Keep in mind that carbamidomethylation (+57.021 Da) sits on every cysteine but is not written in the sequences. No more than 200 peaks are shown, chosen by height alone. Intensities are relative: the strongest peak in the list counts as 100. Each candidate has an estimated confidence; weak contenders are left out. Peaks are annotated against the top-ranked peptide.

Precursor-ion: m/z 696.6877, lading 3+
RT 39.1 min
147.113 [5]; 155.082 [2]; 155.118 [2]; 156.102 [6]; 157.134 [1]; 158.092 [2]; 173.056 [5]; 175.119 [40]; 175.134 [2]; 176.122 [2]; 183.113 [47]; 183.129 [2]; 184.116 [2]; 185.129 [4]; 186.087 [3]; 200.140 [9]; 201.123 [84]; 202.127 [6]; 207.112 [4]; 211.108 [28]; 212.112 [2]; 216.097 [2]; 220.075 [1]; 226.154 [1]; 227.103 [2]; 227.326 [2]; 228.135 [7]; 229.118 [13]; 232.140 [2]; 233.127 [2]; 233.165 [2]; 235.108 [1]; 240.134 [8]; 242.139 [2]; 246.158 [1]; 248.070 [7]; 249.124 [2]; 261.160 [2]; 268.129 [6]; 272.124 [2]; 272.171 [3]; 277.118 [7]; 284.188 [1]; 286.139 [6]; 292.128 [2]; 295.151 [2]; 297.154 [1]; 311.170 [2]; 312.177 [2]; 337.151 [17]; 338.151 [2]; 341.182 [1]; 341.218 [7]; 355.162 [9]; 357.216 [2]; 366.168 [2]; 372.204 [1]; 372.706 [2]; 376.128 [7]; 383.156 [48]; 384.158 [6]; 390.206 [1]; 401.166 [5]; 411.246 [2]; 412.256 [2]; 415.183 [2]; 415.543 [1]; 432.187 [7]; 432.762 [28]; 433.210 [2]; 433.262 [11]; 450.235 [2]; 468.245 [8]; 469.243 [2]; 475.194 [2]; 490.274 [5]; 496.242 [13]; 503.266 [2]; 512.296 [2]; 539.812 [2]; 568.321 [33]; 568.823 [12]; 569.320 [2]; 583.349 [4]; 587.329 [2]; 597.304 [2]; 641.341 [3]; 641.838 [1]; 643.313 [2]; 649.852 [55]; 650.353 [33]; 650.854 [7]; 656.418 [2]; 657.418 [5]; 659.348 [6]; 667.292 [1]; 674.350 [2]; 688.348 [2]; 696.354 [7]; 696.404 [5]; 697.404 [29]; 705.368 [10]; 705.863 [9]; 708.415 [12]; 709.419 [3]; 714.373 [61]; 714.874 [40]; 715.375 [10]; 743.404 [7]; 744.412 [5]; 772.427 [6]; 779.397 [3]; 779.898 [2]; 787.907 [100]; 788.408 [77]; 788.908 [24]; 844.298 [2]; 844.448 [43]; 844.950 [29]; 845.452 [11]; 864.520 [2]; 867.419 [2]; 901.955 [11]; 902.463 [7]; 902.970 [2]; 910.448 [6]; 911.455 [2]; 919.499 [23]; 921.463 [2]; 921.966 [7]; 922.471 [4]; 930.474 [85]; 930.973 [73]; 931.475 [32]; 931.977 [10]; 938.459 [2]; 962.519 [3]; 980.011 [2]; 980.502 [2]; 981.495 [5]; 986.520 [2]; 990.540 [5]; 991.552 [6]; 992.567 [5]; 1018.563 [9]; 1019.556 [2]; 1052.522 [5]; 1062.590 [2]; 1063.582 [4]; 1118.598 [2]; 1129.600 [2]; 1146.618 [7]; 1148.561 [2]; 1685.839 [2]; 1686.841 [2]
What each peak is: 787.907: y13++; 930.474: y16++; 201.123: a2+; 788.408: y13++ M+1; 930.973: y16++ M+1; 714.373: y12++; 649.852: y11++; 383.156: b4-H2O+; 844.448: y14++; 175.119: y1+; 714.874: y12++ M+1; 568.321: y10++; 650.353: y11++ M+1; 931.475: y16++ M+2; 844.950: y14++ M+1; 432.762: y7++; 211.108: b2-H2O+; 788.908: y13++ M+2; 496.242: b5-H2O+; 229.118: b2+; 568.823: y10++ M+1; 708.415: y6+; 845.452: y14++ M+2; 901.955: y15++; 433.262: y7++ M+1; 715.375: y12++ M+2; 931.977: y16++ M+3; 705.368: y12-H2O++; 902.463: y15++ M+1; 921.966: y16-NH3++; 277.118: int. FE; 650.854: y11++ M+2; 202.127: a2+ M+1; 286.139: b3+; 268.129: b3-H2O+; 384.158: b4-H2O+ M+1; 401.166: b4+; 173.056: int. GD; 490.274: y8++; 922.471: y16-NH3++ M+1; 641.341: y11-NH3++; 709.419: y6+ M+1; 779.397: y13-NH3++; 962.519: y8-NH3+; 864.520: y7+; 921.463: y16-H2O++; 272.124: int. VGD; 980.011: y17++; 539.812: y9++; 261.160: int. LF; 249.124: int. FE-CO; 158.092: y1-NH3+; 643.313: b6-H2O+; 295.151: y2-NH3+; 233.165: int. LF-CO; 902.970: y15++ M+2; 312.177: y2+; 1118.598: y10-NH3+; 176.122: y1+ M+1; 212.112: b2-H2O+ M+1; 512.296: y4+; 433.210: int. GDLF; 569.320: y10++ M+2; 411.246: y3+; 779.898: y13-NH3++ M+1; 641.838: y11-NH3++ M+1
Plausible peptides:
1. EVGDLFEYGVDRPVTVHR, probability 99%
Bond coverage: 16 of 17
Protein match: DUF4139 domain-containing protein (MXAN_0657, Q1DEJ8)
Neutral mass: 2087.041 Da

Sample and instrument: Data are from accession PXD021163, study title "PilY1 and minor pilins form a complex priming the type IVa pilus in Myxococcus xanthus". The analysed material came from Myxococcus xanthus DK 1622. Recorded for this sample: strain: DK1622 derivative. Proteins were digested with trypsin. The instrument was Q Exactive.